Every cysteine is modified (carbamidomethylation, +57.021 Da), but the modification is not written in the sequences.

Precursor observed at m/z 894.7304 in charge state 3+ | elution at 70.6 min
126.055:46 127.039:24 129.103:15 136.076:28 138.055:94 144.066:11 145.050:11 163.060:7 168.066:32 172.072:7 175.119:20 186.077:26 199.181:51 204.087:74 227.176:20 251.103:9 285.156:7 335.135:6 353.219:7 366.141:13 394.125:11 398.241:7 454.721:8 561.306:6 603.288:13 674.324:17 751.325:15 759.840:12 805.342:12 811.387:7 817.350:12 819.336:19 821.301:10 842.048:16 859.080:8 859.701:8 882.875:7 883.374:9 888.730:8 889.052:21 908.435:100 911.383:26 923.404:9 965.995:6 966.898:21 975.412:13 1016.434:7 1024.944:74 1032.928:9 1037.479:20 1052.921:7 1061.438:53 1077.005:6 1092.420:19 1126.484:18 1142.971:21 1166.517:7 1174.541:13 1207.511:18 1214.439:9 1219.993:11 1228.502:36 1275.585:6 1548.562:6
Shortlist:
* LLGNYGDQGMDENTHEPHAGQNER | 0.99
Chemical formula: C109H164N36O42S
Monoisotopic mass: 2681.1525 Da
Mass error: +6.3 ppm
Share of listed intensity explained: 51%
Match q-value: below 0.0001
Protein: Sarcosine dehydrogenase, mitochondrial (A0A8R2AUL4)
Residues the ladder does not order: G3-N4, E12-N13, G20-E23
Explained peaks:
126.055 46 n/a
127.039 24 n/a
129.103 15 n/a
136.076 28 imm Y
138.055 94 n/a
144.066 11 n/a
145.050 11 n/a
163.060 7 n/a
168.066 32 n/a
172.072 7 int GN
175.119 20 y1
186.077 26 n/a
199.181 51 a2
204.087 74 n/a
227.176 20 b2
251.103 9 n/a
285.156 7 int LGN
335.135 6 int GNY
353.219 7 n/a
366.141 13 n/a
394.125 11 n/a
398.241 7 b4
454.721 8 y8^2
561.306 6 b5
603.288 13 y5
674.324 17 y6
751.325 15 y13-NH3^2
759.840 12 y13^2
805.342 12 n/a
811.387 7 y7
817.350 12 y14^2
819.336 19 y22^3
821.301 10 n/a
842.048 16 n/a
859.080 8 n/a
859.701 8 n/a
882.875 7 y15^2
883.374 9 y15^2 M+1
888.730 8 p-H2O^3
889.052 21 p-NH3^3
908.435 100 y8
911.383 26 y16^2
923.404 9 n/a
965.995 6 n/a
966.898 21 y17-NH3^2
975.412 13 y17^2
1016.434 7 n/a
1024.944 74 n/a
1032.928 9 y18^2
1037.479 20 y9
1052.921 7 y19-NH3^2
1061.438 53 y19^2
1077.005 6 n/a
1092.420 19 n/a
1126.484 18 n/a
1142.971 21 y20^2
1166.517 7 n/a
1174.541 13 y10
1207.511 18 n/a
1214.439 9 n/a
1219.993 11 y22-NH3^2
1228.502 36 y22^2
1275.585 6 y11
1548.562 6 n/a

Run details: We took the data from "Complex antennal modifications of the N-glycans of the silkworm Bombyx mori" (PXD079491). Sample origin: Bombyx mori. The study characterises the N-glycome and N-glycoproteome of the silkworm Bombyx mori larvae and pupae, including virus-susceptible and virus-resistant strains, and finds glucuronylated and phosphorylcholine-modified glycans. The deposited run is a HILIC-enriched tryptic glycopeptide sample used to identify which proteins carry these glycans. Sample conditions: extract: HILIC glycopeptide enrichment, trypsin in-solution digest. The digest was prepared with trypsin. The peptide ions were fragmented by HCD; the mass spectrometer was Q Exactive HF.